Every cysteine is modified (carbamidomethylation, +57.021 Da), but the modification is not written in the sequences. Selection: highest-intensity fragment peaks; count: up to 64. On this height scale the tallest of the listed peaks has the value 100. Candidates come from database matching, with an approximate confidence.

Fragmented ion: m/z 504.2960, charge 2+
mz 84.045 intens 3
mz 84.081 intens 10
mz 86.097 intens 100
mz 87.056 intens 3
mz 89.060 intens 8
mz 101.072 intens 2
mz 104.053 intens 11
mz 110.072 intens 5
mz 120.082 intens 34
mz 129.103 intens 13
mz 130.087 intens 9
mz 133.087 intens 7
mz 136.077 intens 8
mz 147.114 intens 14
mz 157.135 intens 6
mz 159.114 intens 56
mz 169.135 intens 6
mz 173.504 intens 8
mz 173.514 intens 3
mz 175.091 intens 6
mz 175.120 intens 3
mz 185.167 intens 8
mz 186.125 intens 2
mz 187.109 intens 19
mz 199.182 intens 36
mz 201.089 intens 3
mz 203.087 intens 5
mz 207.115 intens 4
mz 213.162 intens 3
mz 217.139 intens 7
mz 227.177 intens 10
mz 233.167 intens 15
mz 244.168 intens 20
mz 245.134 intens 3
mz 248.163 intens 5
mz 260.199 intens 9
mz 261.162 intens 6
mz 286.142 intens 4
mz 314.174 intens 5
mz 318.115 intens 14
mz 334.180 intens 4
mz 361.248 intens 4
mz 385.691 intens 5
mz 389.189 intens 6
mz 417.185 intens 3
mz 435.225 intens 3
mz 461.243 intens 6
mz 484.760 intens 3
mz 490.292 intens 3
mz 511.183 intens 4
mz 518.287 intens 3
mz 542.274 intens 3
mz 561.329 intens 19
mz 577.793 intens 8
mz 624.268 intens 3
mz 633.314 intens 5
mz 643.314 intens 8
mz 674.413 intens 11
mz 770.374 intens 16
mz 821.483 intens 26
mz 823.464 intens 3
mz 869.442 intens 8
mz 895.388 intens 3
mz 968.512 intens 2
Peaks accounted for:
| m/z | ion |
|---|---|
| 147.114 | y1 |
| 248.163 | y2 |
| 361.248 | y3 |
| 490.292 | y4 |
| 561.329 | y5 |
| 674.413 | y6 |
| 821.483 | y7 |
| 187.109 | b2 |
| 334.180 | b3 |
| 129.103 | y1-H2O |
| 130.087 | y1-NH3 |
| 159.114 | a2 |
| 201.089 | int(AE) |
| 233.167 | int(FL-CO) |
| 261.162 | int(FL) |
| 314.174 | int(LAE) |
| 461.243 | int(FLAE) |
| 84.045 | immonium E-H2O |
| 84.081 | immonium K-NH3 |
| 86.097 | immonium L/I |
| 120.082 | immonium F |
Putative peptide: SVFLAEITK, probability 0.99
Elemental formula: C47H78N10O14
Calculated monoisotopic mass: 1006.5699 Da
Mass error: +7.5 ppm
Matched intensity: 56%
Backbone bonds with an ion: 7 of 8
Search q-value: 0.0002
Source protein: 6-phosphogluconate dehydrogenase, decarboxylating 2 (GND2, P53319)
Neutral mass: 1006.577 Da
Order not shown by the fragments: S1-V2
Apparently also in the isolation window: LLMADVVHDEELK, 3+, precursor 504.60. Ions: b2 227.177, y2 260.199, y4 518.287, y5 633.314, y6 770.374, y7 869.442, y8 968.512

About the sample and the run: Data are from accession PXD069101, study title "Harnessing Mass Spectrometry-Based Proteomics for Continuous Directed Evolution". The sample originates from Saccharomyces cerevisiae. Recorded for this sample: method: nano C18 LC, Orbitrap Fusion DDA, label-free. Digestion enzyme: trypsin. The experiment used HCD for fragmentation.